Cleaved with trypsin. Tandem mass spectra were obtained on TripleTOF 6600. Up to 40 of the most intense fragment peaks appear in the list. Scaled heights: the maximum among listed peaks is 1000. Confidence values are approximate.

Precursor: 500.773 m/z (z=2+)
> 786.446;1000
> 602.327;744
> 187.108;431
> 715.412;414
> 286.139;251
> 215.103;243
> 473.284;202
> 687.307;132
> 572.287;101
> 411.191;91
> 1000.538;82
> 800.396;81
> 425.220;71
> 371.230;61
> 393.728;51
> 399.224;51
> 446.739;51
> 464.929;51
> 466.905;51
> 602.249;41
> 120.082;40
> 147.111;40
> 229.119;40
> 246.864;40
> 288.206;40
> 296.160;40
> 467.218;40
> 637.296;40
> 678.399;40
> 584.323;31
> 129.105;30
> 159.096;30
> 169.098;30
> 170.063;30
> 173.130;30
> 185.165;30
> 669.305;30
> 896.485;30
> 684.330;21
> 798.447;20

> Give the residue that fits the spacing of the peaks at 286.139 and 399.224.
Taking the difference yields 113.085, in agreement with leucine or isoleucine (L/I), residue mass 113.084.

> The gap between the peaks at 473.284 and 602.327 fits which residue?
Gap 129.043: glutamate (E), residue mass 129.043.

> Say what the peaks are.
288.206: y2 +LR, 473.284: y4 +NA, 602.327: y5 +E, 715.412: y6 +I, 786.446: y7 +A, 393.728: y7++, 215.103: b2 +DV, 286.139: b3 +A, 399.224: b4 +I, 187.108: a2, 371.230: a4, 1000.538: precursor

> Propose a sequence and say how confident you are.
DVAIENALR - confident, 99%

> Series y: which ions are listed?
y2, y4, y5, y6 and y7.

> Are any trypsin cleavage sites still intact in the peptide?
No, none.